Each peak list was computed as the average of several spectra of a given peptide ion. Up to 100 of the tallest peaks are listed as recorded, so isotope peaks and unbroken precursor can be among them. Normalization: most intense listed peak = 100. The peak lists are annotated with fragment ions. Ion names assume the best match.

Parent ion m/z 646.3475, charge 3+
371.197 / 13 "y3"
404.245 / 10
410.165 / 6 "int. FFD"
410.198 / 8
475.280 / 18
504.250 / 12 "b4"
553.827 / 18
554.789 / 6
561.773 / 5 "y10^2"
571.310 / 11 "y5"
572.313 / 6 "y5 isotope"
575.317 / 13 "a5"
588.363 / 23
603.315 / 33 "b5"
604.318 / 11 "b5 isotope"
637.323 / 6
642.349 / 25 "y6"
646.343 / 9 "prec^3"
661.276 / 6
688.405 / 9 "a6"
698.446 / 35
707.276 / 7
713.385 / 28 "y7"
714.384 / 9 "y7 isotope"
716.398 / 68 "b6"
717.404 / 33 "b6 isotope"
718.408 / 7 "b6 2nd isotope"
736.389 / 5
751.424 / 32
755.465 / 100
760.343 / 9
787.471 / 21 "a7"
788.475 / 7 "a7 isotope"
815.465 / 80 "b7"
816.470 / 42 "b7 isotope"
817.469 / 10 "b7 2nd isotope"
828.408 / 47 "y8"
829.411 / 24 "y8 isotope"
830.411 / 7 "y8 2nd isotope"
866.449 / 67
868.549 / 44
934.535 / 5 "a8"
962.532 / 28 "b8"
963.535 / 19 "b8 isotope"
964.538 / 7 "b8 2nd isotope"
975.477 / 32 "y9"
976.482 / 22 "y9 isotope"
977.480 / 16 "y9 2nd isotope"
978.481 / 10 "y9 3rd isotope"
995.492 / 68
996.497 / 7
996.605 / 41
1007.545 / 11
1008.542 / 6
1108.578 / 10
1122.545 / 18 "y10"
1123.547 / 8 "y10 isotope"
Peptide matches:
* RPYSVLVFFDAASLHSK (99%)
Modifications: none; Monoisotopic mass: 1936.0207 Da; Explained intensity: 57%; Residues the ladder does not order: R1-S4, S13-L14, H15-K17

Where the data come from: The material is from Zea mays. The peptide ions were fragmented by CID.